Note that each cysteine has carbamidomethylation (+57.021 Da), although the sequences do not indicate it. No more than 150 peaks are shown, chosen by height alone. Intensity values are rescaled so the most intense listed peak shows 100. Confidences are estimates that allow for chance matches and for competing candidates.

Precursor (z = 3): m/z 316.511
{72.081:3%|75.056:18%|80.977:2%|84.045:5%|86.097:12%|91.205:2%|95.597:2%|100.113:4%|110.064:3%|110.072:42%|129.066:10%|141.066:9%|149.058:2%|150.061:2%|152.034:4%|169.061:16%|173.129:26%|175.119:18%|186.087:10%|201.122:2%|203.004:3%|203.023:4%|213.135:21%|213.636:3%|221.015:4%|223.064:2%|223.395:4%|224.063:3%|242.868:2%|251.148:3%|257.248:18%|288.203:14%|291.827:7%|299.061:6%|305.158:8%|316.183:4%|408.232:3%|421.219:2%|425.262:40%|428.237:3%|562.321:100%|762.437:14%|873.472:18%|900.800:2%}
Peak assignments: {"175.12": "y1", "288.20": "y2", "425.26": "y3", "213.14": "y3++", "562.32": "y4", "762.44": "y6", "186.09": "b2", "408.23": "y3-NH3", "873.47": "y7-NH3", "169.06": "b2-NH3", "173.13": "internal SI-CO", "201.12": "internal SI", "251.15": "internal IH", "84.05": "immonium Q-NH3", "86.10": "immonium L/I", "110.07": "immonium H", "213.64": "y3++ isotope"}
Ranking: {"GQSIHHIR": "almost certain"}
Modified residues: none | Theoretical neutral mass: 946.5097 Da | Order taken from the database: G1-Q2, S3-I4

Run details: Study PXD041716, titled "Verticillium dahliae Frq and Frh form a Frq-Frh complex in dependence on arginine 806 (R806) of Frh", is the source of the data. The sample was sourced from Verticillium dahliae JR2. Recorded for this sample: strain: JR2; material: mycelium; medium: simulated xylem medium; time: 2 days; extract: GFP pull-down eluate. The protein sample was treated with trypsin for digestion. Analysis was carried out on Q Exactive HF. Where isotope peaks gave a fragment's charge, it was converted to its singly charged m/z.